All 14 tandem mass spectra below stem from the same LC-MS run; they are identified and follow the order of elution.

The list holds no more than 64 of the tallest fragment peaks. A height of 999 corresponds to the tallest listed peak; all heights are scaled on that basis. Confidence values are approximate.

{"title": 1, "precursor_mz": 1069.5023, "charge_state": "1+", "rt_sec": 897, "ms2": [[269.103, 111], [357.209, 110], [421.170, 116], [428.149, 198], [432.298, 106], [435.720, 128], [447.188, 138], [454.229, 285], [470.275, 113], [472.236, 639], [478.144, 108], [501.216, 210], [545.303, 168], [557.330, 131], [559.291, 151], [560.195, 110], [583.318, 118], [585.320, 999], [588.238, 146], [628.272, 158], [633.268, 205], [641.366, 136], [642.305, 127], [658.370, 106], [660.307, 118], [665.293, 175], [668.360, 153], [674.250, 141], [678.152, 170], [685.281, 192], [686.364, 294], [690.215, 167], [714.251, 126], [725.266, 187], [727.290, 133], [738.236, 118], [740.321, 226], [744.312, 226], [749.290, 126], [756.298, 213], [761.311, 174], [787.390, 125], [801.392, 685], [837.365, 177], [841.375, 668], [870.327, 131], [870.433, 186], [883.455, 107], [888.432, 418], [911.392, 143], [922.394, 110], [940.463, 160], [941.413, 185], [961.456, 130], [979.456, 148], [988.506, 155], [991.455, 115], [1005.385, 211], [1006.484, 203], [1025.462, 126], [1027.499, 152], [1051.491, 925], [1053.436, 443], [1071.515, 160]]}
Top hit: EVKDITDSY
Reliability: 99%
Backbone bonds with an ion: 8 of 8
Stretches of unproven order: none
Annotation:
| m/z | ion |
|---|---|
| 357.209 | b3 |
| 454.229 | b4-H2O |
| 472.236 | b4 |
| 557.330 | a5 |
| 585.320 | b5 |
| 658.370 | a6 |
| 668.360 | b6-H2O |
| 686.364 | b6 |
| 801.392 | b7 |
| 841.375 | y7 |
| 888.432 | b8 |
| 940.463 | y8 |
| 1051.491 | p-H2O |

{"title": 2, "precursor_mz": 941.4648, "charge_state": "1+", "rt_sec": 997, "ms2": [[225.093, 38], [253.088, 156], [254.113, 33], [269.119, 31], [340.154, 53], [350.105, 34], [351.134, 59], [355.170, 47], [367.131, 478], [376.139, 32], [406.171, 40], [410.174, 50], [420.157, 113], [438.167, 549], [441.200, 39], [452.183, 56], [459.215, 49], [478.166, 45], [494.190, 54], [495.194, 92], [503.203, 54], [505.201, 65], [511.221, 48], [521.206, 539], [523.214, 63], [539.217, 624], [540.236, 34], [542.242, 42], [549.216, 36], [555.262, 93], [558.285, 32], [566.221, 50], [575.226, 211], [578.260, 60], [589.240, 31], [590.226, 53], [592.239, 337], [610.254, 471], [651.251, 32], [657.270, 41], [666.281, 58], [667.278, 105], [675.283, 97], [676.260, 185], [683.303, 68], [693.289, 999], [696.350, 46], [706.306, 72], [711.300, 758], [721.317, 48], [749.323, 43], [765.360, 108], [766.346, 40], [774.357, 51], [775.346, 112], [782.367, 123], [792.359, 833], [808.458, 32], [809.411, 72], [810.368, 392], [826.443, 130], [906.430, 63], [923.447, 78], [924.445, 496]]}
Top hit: DHNATATVL
Reliability: 99%
Backbone bonds with an ion: 8 of 8
Stretches of unproven order: none
Annotation:
| m/z | ion |
|---|---|
| 225.093 | a2 |
| 253.088 | b2 |
| 367.131 | b3 |
| 410.174 | a4 |
| 420.157 | b4-H2O |
| 438.167 | b4 |
| 511.221 | a5 |
| 521.206 | b5-H2O |
| 539.217 | b5 |
| 592.239 | b6-H2O |
| 610.254 | b6 |
| 683.303 | a7 |
| 693.289 | b7-H2O |
| 711.300 | b7 |
| 782.367 | a8 |
| 792.359 | b8-H2O |
| 809.411 | y8-NH3 |
| 810.368 | b8 |
| 826.443 | y8 |
| 923.447 | p-H2O |
| 924.445 | p-NH3 |

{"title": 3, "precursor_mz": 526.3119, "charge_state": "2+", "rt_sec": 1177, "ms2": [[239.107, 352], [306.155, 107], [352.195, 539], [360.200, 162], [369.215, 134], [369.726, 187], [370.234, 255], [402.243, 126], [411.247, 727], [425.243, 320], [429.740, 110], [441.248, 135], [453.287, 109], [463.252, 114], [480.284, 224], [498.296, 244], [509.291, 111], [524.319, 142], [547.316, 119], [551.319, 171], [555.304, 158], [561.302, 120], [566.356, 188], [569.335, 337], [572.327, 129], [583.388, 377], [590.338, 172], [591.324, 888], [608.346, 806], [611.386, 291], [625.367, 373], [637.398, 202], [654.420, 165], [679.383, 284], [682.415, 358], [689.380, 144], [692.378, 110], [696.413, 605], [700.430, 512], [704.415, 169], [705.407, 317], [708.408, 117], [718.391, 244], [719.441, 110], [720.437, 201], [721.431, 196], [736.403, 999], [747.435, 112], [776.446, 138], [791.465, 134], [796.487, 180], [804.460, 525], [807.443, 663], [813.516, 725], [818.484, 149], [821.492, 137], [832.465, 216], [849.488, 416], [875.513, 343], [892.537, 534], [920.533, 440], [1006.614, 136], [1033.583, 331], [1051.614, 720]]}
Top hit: THLKQQLAL
Reliability: 99%
Backbone bonds with an ion: 7 of 8
Stretches of unproven order: T1-H2
Annotation:
| m/z | ion |
|---|---|
| 239.107 | b2 |
| 352.195 | b3 |
| 360.200 | b6-NH3++ |
| 425.243 | b7++ |
| 441.248 | int. QQLA |
| 463.252 | b4-NH3 |
| 480.284 | b4 |
| 498.296 | int. LKQQ |
| 555.304 | y5-NH3 |
| 572.327 | y5 |
| 590.338 | b5-H2O |
| 591.324 | b5-NH3 |
| 608.346 | b5 |
| 700.430 | y6 |
| 708.408 | a6 |
| 718.391 | b6-H2O |
| 736.403 | b6 |
| 796.487 | y7-NH3 |
| 813.516 | y7 |
| 821.492 | a7 |
| 832.465 | b7-NH3 |
| 849.488 | b7 |
| 892.537 | a8 |
| 920.533 | b8 |
| 1051.614 | p |

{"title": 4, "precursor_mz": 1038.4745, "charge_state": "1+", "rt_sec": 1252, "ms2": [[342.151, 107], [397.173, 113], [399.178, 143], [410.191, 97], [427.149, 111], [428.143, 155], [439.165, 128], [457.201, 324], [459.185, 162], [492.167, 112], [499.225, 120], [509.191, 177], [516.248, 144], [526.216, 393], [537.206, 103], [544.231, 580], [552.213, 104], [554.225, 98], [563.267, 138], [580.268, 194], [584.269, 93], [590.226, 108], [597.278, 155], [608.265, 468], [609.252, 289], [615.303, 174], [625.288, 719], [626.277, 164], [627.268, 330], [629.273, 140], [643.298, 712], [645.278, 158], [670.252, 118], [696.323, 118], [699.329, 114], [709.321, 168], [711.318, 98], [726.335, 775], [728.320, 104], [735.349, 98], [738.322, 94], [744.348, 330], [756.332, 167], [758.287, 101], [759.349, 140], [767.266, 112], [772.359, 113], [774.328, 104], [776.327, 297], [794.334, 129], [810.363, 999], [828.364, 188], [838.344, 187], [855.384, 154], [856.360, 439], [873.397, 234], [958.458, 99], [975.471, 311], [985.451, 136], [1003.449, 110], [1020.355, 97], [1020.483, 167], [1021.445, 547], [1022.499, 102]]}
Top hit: VENNSVTEF
Reliability: 99%
Backbone bonds with an ion: 7 of 8
Stretches of unproven order: V1-E2
Annotation:
| m/z | ion |
|---|---|
| 457.201 | b4 |
| 526.216 | b5-H2O |
| 544.231 | b5 |
| 615.303 | a6 |
| 625.288 | b6-H2O |
| 626.277 | b6-NH3 |
| 643.298 | b6 |
| 696.323 | y6 |
| 726.335 | b7-H2O |
| 744.348 | b7 |
| 810.363 | y7 |
| 855.384 | b8-H2O |
| 856.360 | b8-NH3 |
| 873.397 | b8 |
| 1020.483 | p-H2O |
| 1021.445 | p-NH3 |

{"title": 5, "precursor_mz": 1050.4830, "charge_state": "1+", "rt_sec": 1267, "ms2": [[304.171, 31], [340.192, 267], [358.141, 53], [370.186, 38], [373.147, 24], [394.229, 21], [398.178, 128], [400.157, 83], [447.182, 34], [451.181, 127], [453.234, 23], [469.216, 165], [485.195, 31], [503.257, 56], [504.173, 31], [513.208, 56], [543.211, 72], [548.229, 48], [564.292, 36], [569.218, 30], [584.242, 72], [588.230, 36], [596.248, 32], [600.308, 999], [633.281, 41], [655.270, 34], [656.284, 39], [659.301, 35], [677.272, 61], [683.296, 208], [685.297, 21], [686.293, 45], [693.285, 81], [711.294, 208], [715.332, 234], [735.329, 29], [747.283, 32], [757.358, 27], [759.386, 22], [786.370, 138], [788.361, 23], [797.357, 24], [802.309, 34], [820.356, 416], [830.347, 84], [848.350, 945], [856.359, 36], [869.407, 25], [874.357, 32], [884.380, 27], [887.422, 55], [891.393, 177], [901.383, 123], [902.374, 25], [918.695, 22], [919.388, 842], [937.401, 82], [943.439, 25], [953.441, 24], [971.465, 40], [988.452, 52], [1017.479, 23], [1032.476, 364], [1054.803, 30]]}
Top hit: YTADPYHAL
Reliability: 99%
Backbone bonds with an ion: 8 of 8
Stretches of unproven order: none
Annotation:
| m/z | ion |
|---|---|
| 340.192 | y3 |
| 398.178 | int. PYH |
| 447.182 | int. ADPY |
| 451.181 | b4 |
| 469.216 | int. PYHA |
| 503.257 | y4 |
| 513.208 | int. DPYH |
| 548.229 | b5 |
| 600.308 | y5 |
| 683.296 | a6 |
| 693.285 | b6-H2O |
| 711.294 | b6 |
| 715.332 | y6 |
| 786.370 | y7 |
| 820.356 | a7 |
| 830.347 | b7-H2O |
| 848.350 | b7 |
| 869.407 | y8-H2O |
| 887.422 | y8 |
| 891.393 | a8 |
| 901.383 | b8-H2O |
| 902.374 | b8-H2O 13C |
| 919.388 | b8 |
| 1032.476 | p-H2O |

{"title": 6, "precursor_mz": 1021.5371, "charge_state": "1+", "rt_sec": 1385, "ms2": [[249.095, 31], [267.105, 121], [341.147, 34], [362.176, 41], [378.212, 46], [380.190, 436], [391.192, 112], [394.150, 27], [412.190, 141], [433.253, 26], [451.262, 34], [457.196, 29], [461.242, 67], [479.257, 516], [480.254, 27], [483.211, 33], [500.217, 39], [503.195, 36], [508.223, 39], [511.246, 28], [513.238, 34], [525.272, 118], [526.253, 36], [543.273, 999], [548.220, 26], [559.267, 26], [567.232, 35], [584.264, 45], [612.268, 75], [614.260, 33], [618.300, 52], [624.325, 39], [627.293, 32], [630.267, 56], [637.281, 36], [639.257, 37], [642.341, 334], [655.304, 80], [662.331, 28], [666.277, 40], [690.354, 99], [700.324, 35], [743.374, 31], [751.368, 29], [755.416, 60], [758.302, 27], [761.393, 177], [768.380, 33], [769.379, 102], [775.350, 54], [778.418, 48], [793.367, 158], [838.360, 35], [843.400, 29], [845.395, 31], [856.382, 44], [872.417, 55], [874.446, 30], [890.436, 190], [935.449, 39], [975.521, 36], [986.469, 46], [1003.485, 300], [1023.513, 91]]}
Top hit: EHIVPNAEL
Reliability: 90%
Backbone bonds with an ion: 6 of 8
Stretches of unproven order: E1-H2, P5-N6
Annotation:
| m/z | ion |
|---|---|
| 267.105 | b2 |
| 380.190 | b3 |
| 451.262 | a4 |
| 461.242 | b4-H2O |
| 479.257 | b4 |
| 480.254 | b4 13C |
| 525.272 | y5-H2O |
| 526.253 | y5-NH3 |
| 543.273 | y5 |
| 624.325 | y6-H2O |
| 642.341 | y6 |
| 690.354 | b6 |
| 743.374 | b7-H2O |
| 755.416 | y7 |
| 761.393 | b7 |
| 872.417 | b8-H2O |
| 890.436 | b8 |

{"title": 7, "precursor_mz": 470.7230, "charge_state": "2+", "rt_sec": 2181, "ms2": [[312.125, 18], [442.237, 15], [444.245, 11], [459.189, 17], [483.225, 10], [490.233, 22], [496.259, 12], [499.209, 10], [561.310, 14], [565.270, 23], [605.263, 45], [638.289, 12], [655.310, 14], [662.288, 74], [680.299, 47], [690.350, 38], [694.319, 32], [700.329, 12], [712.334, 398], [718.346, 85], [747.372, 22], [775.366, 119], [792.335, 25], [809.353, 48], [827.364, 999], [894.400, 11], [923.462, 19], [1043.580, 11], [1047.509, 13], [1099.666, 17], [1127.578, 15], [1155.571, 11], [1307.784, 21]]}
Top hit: IDGRFEGF
Reliability: 90%
Other candidates: IDGFREGF (confidence 5%)
More than one peptide fits the precursor and some of the fragments.
Backbone bonds with an ion: 6 of 7
Stretches of unproven order: F5-E6
Annotation for the leading candidate:
| m/z | ion |
|---|---|
| 442.237 | b4 |
| 490.233 | int. GRFE |
| 499.209 | y4 |
| 638.289 | y5-NH3 |
| 655.310 | y5 |
| 690.350 | a6 |
| 694.319 | y6-H2O |
| 700.329 | b6-H2O |
| 712.334 | y6 |
| 718.346 | b6 |
| 747.372 | a7 |
| 775.366 | b7 |
| 809.353 | y7-H2O |
| 827.364 | y7 |

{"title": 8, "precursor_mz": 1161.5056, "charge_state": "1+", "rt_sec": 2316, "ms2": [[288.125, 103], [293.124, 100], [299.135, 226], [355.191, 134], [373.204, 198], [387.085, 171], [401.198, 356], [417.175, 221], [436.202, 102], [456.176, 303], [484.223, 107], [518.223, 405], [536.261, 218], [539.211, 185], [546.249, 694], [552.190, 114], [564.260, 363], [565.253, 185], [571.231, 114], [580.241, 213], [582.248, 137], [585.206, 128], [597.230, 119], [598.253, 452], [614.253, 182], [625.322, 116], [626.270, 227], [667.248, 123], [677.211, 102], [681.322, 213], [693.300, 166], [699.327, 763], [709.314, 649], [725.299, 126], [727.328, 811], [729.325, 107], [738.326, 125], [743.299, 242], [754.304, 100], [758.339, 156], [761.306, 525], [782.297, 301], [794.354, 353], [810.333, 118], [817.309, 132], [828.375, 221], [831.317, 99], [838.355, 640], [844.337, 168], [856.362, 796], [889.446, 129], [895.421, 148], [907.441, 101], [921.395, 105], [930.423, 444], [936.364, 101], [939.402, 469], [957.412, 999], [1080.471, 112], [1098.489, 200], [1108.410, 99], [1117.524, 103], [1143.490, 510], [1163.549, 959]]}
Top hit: ETGIYYETW
Reliability: 99%
Backbone bonds with an ion: 5 of 8
Stretches of unproven order: E1-I4
Annotation:
| m/z | ion |
|---|---|
| 373.204 | a4 |
| 401.198 | b4 |
| 417.175 | y3-H2O |
| 456.176 | int. YYE |
| 536.261 | a5 |
| 546.249 | b5-H2O |
| 564.260 | b5 |
| 580.241 | y4-H2O |
| 598.253 | y4 |
| 699.327 | a6 |
| 709.314 | b6-H2O |
| 727.328 | b6 |
| 743.299 | y5-H2O |
| 761.306 | y5 |
| 828.375 | a7 |
| 838.355 | b7-H2O |
| 856.362 | b7 |
| 939.402 | b8-H2O |
| 957.412 | b8 |
| 1143.490 | p-H2O |

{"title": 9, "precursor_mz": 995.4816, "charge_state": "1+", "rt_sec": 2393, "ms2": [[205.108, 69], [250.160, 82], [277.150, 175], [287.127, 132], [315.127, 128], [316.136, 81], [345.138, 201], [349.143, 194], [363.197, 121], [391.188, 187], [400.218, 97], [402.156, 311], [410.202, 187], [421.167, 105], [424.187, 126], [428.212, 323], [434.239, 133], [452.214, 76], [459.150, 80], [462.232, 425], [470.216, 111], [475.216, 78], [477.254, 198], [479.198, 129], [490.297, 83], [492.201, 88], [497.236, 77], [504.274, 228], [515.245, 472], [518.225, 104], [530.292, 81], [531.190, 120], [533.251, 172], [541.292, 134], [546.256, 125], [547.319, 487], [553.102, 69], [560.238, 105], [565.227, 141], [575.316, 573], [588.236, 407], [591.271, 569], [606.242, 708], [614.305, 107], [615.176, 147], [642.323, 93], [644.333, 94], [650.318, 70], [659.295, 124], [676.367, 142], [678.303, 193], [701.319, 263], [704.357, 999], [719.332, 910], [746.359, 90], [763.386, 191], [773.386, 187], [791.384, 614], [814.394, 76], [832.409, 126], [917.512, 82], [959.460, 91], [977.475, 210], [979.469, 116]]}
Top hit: YIIGGAESW
Reliability: 99%
Backbone bonds with an ion: 7 of 8
Stretches of unproven order: none
Annotation:
| m/z | ion |
|---|---|
| 277.150 | b2 |
| 315.127 | int. GGAE |
| 345.138 | int. GAES |
| 421.167 | y3 |
| 492.201 | y4 |
| 504.274 | b5 |
| 547.319 | a6 |
| 575.316 | b6 |
| 588.236 | y6-H2O |
| 606.242 | y6 |
| 676.367 | a7 |
| 701.319 | y7-H2O |
| 704.357 | b7 |
| 719.332 | y7 |
| 763.386 | a8 |
| 773.386 | b8-H2O |
| 791.384 | b8 |
| 814.394 | y8-H2O |
| 832.409 | y8 |
| 977.475 | p-H2O |

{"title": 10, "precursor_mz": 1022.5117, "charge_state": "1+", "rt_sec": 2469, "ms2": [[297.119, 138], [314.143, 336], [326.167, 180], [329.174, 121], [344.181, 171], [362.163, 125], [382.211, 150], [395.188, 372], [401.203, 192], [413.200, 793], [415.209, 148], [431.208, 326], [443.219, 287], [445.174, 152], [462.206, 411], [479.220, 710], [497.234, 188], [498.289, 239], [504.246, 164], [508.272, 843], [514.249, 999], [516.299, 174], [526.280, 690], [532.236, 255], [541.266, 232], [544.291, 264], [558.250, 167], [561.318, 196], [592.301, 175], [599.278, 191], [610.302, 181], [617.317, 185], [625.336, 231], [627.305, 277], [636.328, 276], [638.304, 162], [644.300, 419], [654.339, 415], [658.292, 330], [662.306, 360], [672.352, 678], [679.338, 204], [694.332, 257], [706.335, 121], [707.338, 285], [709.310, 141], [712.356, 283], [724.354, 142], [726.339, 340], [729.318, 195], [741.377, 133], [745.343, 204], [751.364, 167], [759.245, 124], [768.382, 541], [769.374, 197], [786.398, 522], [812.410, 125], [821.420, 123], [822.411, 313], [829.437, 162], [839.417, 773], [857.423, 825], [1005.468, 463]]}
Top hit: ETISLQNAF
Reliability: 99%
Backbone bonds with an ion: 6 of 8
Stretches of unproven order: E1-I3
Annotation:
| m/z | ion |
|---|---|
| 314.143 | int. QNA |
| 329.174 | int. SLQ |
| 344.181 | b3 |
| 413.200 | b4-H2O |
| 431.208 | b4 |
| 443.219 | int. SLQN |
| 479.220 | y4 |
| 516.299 | a5 |
| 526.280 | b5-H2O |
| 544.291 | b5 |
| 592.301 | y5 |
| 654.339 | b6-H2O |
| 662.306 | y6-NH3 |
| 672.352 | b6 |
| 679.338 | y6 |
| 768.382 | b7-H2O |
| 769.374 | b7-NH3 |
| 786.398 | b7 |
| 829.437 | a8 |
| 839.417 | b8-H2O |
| 857.423 | b8 |
| 1005.468 | p-NH3 |

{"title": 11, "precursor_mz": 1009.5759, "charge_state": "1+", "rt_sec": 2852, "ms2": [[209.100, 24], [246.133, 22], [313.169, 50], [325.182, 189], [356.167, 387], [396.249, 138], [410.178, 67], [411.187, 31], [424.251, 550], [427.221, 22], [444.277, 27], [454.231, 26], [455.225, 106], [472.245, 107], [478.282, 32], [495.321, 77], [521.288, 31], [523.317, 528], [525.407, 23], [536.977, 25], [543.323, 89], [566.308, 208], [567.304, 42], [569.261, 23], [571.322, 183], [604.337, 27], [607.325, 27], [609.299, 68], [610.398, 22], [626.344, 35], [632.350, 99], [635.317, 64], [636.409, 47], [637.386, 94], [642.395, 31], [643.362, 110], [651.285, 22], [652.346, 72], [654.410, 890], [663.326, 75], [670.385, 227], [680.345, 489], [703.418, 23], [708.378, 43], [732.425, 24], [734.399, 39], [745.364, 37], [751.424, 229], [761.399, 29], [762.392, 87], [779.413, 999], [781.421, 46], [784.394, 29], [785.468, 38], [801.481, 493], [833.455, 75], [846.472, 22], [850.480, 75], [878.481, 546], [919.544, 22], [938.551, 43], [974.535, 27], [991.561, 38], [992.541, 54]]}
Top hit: AHFPINVVI
Reliability: 99%
Backbone bonds with an ion: 7 of 8
Stretches of unproven order: P4-I5
Annotation:
| m/z | ion |
|---|---|
| 209.100 | b2 |
| 325.182 | int. PIN |
| 356.167 | b3 |
| 424.251 | int. PINV |
| 444.277 | y4 |
| 472.245 | int. FPIN |
| 523.317 | int. PINVV |
| 566.308 | b5 |
| 567.304 | b5 13C |
| 637.386 | y6-NH3 |
| 652.346 | a6 |
| 654.410 | y6 |
| 663.326 | b6-NH3 |
| 680.345 | b6 |
| 751.424 | a7 |
| 761.399 | b7-H2O |
| 762.392 | b7-NH3 |
| 779.413 | b7 |
| 801.481 | y7 |
| 850.480 | a8 |
| 878.481 | b8 |
| 938.551 | y8 |
| 991.561 | p-H2O |
| 992.541 | p-NH3 |

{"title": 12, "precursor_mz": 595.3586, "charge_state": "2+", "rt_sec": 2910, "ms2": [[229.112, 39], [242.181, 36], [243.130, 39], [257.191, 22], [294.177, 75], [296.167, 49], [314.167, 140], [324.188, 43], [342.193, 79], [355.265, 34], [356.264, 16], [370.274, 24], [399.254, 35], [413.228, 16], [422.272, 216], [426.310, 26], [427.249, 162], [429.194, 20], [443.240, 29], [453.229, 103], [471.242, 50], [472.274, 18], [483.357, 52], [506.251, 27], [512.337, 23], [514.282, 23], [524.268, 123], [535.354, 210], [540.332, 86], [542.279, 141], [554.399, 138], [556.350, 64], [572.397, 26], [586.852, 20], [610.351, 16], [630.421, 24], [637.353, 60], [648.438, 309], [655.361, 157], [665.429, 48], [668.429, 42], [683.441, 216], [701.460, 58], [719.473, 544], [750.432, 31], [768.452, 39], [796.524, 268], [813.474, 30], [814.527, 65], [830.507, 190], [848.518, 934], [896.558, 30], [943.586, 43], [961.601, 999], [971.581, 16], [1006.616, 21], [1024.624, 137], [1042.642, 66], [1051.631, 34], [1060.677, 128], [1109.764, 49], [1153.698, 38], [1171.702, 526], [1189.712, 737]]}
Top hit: EVIEALLKKF
Reliability: 99%
Backbone bonds with an ion: 9 of 9
Stretches of unproven order: none
Annotation:
| m/z | ion |
|---|---|
| 229.112 | b2 |
| 242.181 | int. LK |
| 243.130 | int. IE |
| 257.191 | int. KK |
| 294.177 | y2 |
| 314.167 | int. IEA |
| 324.188 | b3-H2O |
| 342.193 | b3 |
| 355.265 | int. LLK |
| 356.264 | int. LLK 13C |
| 370.274 | int. LKK |
| 422.272 | y3 |
| 426.310 | int. ALLK |
| 427.249 | int. IEAL |
| 443.240 | a4 |
| 453.229 | b4-H2O |
| 471.242 | b4 |
| 483.357 | int. LLKK |
| 514.282 | a5 |
| 524.268 | b5-H2O |
| 535.354 | y4 |
| 542.279 | b5 |
| 586.852 | p-NH3++ |
| 637.353 | b6-H2O |
| 648.438 | y5 |
| 655.361 | b6 |
| 719.473 | y6 |
| 750.432 | b7-H2O |
| 768.452 | b7 |
| 830.507 | y7-H2O |
| 848.518 | y7 |
| 943.586 | y8-H2O |
| 961.601 | y8 |
| 1006.616 | b9-H2O |
| 1024.624 | b9 |
| 1042.642 | y9-H2O |
| 1060.677 | y9 |
| 1189.712 | p |

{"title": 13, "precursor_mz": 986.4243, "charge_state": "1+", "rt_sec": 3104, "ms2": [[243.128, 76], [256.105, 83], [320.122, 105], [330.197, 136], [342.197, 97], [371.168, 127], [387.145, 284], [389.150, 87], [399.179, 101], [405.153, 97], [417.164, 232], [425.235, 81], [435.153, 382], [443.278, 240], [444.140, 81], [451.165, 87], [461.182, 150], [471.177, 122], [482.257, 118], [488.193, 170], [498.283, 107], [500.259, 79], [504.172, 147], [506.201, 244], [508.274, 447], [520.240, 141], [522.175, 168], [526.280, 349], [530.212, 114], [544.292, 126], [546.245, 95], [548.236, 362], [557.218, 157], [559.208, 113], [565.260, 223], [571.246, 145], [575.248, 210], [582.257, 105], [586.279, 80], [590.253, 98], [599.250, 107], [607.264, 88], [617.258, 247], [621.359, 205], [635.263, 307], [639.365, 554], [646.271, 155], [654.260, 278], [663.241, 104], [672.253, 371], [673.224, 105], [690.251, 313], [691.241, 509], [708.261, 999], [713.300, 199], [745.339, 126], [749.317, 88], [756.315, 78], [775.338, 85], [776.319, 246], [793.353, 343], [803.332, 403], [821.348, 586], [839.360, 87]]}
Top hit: WSMTSDIF
Reliability: 99%
Backbone bonds with an ion: 5 of 7
Stretches of unproven order: W1-S2, S5-D6
Annotation:
| m/z | ion |
|---|---|
| 320.122 | int. SMT |
| 405.153 | b3 |
| 435.153 | int. MTSD |
| 488.193 | b4-H2O |
| 506.201 | b4 |
| 575.248 | b5-H2O |
| 582.257 | y5 |
| 690.251 | b6-H2O |
| 708.261 | b6 |
| 713.300 | y6 |
| 793.353 | a7 |
| 803.332 | b7-H2O |
| 821.348 | b7 |

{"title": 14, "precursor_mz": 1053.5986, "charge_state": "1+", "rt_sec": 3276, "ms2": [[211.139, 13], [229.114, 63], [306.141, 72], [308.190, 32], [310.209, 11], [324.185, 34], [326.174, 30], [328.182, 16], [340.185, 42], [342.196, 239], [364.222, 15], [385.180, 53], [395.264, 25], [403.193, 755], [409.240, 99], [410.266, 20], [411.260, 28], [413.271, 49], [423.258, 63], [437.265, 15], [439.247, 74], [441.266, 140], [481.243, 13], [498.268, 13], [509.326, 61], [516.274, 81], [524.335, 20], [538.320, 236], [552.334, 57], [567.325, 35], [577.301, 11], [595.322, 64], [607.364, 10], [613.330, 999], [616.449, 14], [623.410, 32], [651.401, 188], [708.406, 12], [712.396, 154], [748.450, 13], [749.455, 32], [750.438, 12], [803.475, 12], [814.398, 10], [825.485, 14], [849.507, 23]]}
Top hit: EVIVPLPTW
Reliability: 99%
Backbone bonds with an ion: 7 of 8
Stretches of unproven order: E1-V2
Annotation:
| m/z | ion |
|---|---|
| 211.139 | int. PL |
| 229.114 | b2 |
| 306.141 | y2 |
| 308.190 | int. PLP |
| 310.209 | int. IVP |
| 342.196 | b3 |
| 385.180 | y3-H2O |
| 403.193 | y3 |
| 409.240 | int. PLPT |
| 413.271 | a4 |
| 423.258 | b4-H2O |
| 441.266 | b4 |
| 498.268 | y4-H2O |
| 516.274 | y4 |
| 538.320 | b5 |
| 595.322 | y5-H2O |
| 613.330 | y5 |
| 623.410 | a6 |
| 651.401 | b6 |
| 712.396 | y6 |
| 748.450 | b7 |
| 825.485 | y7 |
| 849.507 | b8 |

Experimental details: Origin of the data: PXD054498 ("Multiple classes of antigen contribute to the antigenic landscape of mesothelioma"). Species sampled: Homo sapiens. The study maps the HLA class I immunopeptidome of mesothelioma to find candidate vaccine antigens such as cancer-testis antigens, endogenous retrovirus peptides and modified peptides. This deposit holds four pleural effusion cell samples, one per patient with epithelioid mesothelioma, each analysed once; there is no control group. Sample details: material: pleural effusion cells; clinical group: epithelioid malignant pleural mesothelioma; extract: HLA class I peptides (W6/32 immunoprecipitation). Which protease was used? None; the peptides were measured undigested. Instrument = Bruker Daltonics timsTOF series.